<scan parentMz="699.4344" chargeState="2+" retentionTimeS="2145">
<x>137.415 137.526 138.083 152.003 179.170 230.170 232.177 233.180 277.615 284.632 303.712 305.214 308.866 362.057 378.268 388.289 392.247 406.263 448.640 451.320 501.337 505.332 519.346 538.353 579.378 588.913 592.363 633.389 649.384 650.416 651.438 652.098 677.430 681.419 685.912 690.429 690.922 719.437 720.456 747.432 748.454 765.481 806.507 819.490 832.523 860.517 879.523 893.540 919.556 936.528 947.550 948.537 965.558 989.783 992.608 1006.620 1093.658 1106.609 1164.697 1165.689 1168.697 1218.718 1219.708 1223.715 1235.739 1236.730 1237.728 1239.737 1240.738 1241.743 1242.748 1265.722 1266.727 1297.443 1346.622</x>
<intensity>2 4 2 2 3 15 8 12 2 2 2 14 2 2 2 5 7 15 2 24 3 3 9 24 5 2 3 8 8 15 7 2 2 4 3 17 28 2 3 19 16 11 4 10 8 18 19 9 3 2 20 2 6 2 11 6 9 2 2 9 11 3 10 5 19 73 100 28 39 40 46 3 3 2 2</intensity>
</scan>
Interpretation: (+304.21)-TINNISK(+304.21), confident, 99%
PTMs: a TMTpro tag on the N-terminus and a TMTpro tag on K7; Theoretical neutral mass: 1396.8535 Da; Mass error: +0.5 ppm; Explained intensity: 33%; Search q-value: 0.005; Taxon: Mus musculus; Precursor neutral mass: 1396.854 Da; Termini: one end was not made by the enzyme; Order not fixed by the main ion series: none
Fragment ions: [(305.214, "tag ion"), (378.268, "a1"), (406.263, "b1"), (451.320, "y1"), (501.337, "b2-H2O"), (519.346, "b2"), (538.353, "y2"), (633.389, "b3"), (651.438, "y3"), (690.429, "prec-H2O++"), (690.922, "prec-NH3++"), (719.437, "a4"), (747.432, "b4"), (748.454, "y4-NH3"), (765.481, "y4"), (832.523, "a5"), (860.517, "b5"), (879.523, "y5"), (919.556, "a6"), (947.550, "b6"), (992.608, "y6")]

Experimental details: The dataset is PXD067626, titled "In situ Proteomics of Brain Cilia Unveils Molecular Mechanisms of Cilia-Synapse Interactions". Organism of origin: Mus musculus. Sample conditions: extract: streptavidin-enriched biotinylated proteins; fraction: fraction 8. Digestion of the proteins employed trypsin. MS/MS fragmentation: HCD.